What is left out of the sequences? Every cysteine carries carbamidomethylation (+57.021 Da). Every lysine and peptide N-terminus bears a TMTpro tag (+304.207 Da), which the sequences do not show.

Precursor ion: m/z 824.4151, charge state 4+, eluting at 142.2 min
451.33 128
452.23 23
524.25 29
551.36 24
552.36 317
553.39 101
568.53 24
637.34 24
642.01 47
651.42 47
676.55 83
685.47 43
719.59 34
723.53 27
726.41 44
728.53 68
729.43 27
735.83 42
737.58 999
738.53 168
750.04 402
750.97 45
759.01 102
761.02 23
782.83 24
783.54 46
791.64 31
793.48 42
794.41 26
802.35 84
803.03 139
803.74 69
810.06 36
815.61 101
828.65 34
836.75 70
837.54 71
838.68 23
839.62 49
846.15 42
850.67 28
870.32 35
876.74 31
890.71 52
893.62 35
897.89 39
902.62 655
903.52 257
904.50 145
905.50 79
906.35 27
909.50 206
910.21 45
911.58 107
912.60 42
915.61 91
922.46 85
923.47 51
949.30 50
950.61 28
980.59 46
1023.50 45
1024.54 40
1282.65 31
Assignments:
737.58 y_11^2
902.62 b_13-H2O^2
552.36 y_2
803.03 y_12^2
451.33 y_1
911.58 b_13^2
759.01 b_10^2
553.39 y_2 iso1
651.42 y_3
1023.50 b_6-NH3
1282.65 b_8
950.61 y_6
452.23 y_1 iso1
Putative peptide: QFDEESLESFSSMPDPVDPTTVTK, 90%
Chemical formula: C132[13C]14H226N28[15N]4O51S | Calculated mass: 3293.6147 Da | Precursor mass error: +5.0 ppm | Intensity explained: 45% | Bond coverage: 8 of 23 | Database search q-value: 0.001 | Protein's organism: Homo sapiens | Measured neutral mass: 3293.631 Da

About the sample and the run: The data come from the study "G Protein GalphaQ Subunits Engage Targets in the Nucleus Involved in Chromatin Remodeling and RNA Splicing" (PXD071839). This sample is of Homo sapiens origin. Proximity labeling screen to identify signaling partners of the G protein alpha subunit Galphaq in HEK293A cells using TurboID fused to wild-type or constitutively active (Q209L) Galphaq, with a plasma membrane-targeted TurboID-CaaX as a non-specific control, each in triplicate. Biotinylated proteins were captured by streptavidin and quantified by TMT10plex multiplexed LC-MS/MS. Recorded for this sample: strain: HEK293A; material: cells; extract: streptavidin pulldown of biotinylated proteins; multiplexed conditions: Galphaq(Q209L)-TurboID, Galphaq(wild type)-TurboID, TurboID-CaaX control. Proteins were proteolysed with trypsin. Instrument = Orbitrap Fusion; fragmentation = CID. The fragment scans are low resolution (about ±0.5 m/z).